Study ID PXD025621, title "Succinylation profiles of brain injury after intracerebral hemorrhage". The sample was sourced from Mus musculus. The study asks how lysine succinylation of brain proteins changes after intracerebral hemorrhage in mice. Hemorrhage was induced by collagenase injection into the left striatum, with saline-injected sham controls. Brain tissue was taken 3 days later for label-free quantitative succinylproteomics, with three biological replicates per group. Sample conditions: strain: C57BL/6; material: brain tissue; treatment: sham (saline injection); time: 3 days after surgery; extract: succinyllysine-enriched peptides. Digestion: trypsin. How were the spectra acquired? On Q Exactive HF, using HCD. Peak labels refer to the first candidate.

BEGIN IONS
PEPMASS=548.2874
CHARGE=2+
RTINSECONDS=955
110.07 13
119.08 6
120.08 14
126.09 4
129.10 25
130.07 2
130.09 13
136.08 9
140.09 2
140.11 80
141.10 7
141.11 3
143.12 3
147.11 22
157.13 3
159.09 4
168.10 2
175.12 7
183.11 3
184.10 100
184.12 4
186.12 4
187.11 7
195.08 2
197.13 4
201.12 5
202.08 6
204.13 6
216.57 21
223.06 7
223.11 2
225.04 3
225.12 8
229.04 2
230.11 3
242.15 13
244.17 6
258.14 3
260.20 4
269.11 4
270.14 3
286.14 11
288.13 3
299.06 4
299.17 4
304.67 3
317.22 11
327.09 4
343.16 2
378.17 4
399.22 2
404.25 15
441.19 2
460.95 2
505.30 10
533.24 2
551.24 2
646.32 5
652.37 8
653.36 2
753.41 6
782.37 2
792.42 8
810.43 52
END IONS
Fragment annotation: 120.08 = imm. F; 129.10 = y(1)-H2O; 130.09 = y(1)-NH3; 147.11 = y(1); 258.14 = a(2); 260.20 = y(2); 269.11 = b(2)-NH3; 286.14 = b(2); 317.22 = y(3); 343.16 = b(3); 404.25 = y(4); 505.30 = y(5); 652.37 = y(6); 753.41 = y(7); 792.42 = y(8)-H2O; 810.43 = y(8)
Proposed peptide: GK(+100.02)GTFTSGLK - almost certain, 99%
Modified residues: succinylation on K2 | Formula: C48H78N12O17 | Precursor error: -0.5 ppm | From protein: Succinate--CoA ligase [ADP-forming] subunit beta, mitochondrial (Sucla2, Q9Z2I9) | Species: Mus musculus | Neutral mass: 1094.560 Da